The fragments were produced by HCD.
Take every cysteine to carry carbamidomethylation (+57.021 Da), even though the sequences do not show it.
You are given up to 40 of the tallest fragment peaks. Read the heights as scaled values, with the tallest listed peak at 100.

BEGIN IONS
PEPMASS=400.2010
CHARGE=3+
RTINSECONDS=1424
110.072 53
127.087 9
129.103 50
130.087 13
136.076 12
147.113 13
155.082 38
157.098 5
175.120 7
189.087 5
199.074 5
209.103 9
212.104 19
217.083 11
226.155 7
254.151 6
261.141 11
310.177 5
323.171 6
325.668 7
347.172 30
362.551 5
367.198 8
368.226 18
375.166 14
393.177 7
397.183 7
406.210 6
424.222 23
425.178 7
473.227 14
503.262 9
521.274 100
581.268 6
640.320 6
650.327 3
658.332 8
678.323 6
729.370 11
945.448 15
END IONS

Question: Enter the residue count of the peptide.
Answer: Residues: 12.

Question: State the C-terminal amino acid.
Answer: It is lysine (K).

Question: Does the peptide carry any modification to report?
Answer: Modifications to report: none.

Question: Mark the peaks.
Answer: 147.113 = y1, 310.177 = y2, 367.198 = y3, 424.222 = y4, 521.274 = y5, 261.141 = y5++, 658.332 = y6, 729.370 = y7, 945.448 = y9, 473.227 = y9++, 155.082 = b2, 254.151 = b3, 678.323 = b7, 129.103 = y1-H2O, 130.087 = y1-NH3, 406.210 = y4-H2O, 323.171 = b4-H2O, 127.087 = a2, 226.155 = a3, 650.327 = a7, 157.098 = internal GV, 189.087 = internal SE-CO, 199.074 = internal SE-H2O, 209.103 = internal AH, 212.104 = internal PGG, 217.083 = internal SE, 375.166 = internal PGGY, 425.178 = internal SEAH, 110.072 = imm(H), 136.076 = imm(Y)

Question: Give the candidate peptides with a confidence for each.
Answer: PGVSEAHPGGYK (0.99)